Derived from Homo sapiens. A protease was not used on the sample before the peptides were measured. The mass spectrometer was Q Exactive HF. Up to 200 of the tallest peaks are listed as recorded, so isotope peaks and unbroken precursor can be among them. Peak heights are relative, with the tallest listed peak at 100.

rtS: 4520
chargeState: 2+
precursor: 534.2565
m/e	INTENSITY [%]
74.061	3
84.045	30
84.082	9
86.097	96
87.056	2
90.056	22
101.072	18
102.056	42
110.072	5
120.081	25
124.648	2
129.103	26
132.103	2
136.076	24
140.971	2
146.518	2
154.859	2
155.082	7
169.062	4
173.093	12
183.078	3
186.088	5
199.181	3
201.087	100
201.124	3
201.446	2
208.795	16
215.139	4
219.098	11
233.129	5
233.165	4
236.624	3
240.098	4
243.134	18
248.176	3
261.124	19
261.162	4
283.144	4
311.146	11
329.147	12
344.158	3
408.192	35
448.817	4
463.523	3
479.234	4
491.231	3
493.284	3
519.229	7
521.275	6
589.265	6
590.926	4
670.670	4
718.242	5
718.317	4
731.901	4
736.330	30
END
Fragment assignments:
- 84.045: imm. E-H2O
- 86.097: imm. L/I
- 90.056: y1
- 101.072: imm. Q
- 102.056: imm. E
- 120.081: imm. F
- 136.076: imm. Y
- 173.093: a2
- 183.078: b2-H2O
- 201.087: b2
- 215.139: internal IE-CO
- 219.098: y2
- 233.129: internal PY-CO
- 233.165: internal FI-CO
- 243.134: internal IE
- 261.124: internal PY
- 261.162: internal FI
- 329.147: b3
- 408.192: b4-H2O
- 521.275: internal PYFI
- 589.265: b5
- 718.317: b6-H2O
- 736.330: b6
Rank 1: AEQPYFIEA (almost certain, 99%)
Modified residues: none; Calculated monoisotopic mass: 1066.4971 Da; Precursor error: +1.2 ppm; Matched intensity: 76%; Bond coverage: 6 of 8; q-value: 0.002; Source protein: Tetratricopeptide repeat protein 21B (TTC21B, Q7Z4L5); Position in protein: 682-690; Protein's organism: Homo sapiens; Stretches of unproven order: A1-E2, P4-Y5